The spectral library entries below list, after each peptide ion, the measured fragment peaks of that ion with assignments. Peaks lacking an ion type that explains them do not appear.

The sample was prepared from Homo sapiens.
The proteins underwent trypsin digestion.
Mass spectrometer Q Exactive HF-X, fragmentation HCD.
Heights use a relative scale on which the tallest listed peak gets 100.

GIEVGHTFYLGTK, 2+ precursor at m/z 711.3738
102.056	21	immonium E
110.072	52	immonium H
120.081	62	immonium F
129.102	100	y1-H2O
130.086	30	y1-NH3
136.075	27	immonium Y
143.118	77	a2
147.113	56	y1
171.113	77	b2
248.159	9	y2
300.155	49	b3
305.181	21	y3
512.264	12	y9++
561.794	13	y10++
581.328	9	y5
617.316	21	y11-H2O++
626.320	12	y11++
1023.521	34	y9
Estimated confidence: 99%